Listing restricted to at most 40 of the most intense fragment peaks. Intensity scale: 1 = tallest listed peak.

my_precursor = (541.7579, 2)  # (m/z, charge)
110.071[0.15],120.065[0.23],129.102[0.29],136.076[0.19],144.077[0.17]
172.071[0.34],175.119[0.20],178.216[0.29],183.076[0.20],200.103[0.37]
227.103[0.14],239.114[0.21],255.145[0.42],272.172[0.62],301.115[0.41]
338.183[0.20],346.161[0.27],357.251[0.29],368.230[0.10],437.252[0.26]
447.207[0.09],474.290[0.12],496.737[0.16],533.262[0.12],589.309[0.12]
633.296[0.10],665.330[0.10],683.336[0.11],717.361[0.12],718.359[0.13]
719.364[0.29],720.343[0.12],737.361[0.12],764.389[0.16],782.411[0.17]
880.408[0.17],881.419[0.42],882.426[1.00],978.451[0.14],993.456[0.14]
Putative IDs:
1. NGEVVHTPET (near certain)
Modifications: none | Elemental formula: C45H71N13O18 | Error: -2.5 ppm | Matched intensity: 31% | Protein: Monocarboxylate transporter 4 (SLC16A3, O15427) | Taxon: Homo sapiens | Precursor neutral mass: 1081.501 Da | Cleavage: one end was not made by the enzyme
Matched peaks: 301.115 [b3], 172.071 [b2], 346.161 [y3], 437.252 [int VVHT], 120.065 [y1], 338.183 [int VHT], 782.411 [y7], 144.077 [a2], 764.389 [y7-18], 110.071 [imm. H], 720.343 [b7-17], 737.361 [b7], 683.336 [y6], 665.330 [y6-18], 447.207 [y4]

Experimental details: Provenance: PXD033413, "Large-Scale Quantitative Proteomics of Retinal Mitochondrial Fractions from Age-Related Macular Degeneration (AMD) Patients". The sample is from Homo sapiens. The proteins underwent trypsin digestion. Measured on Orbitrap Fusion Lumos.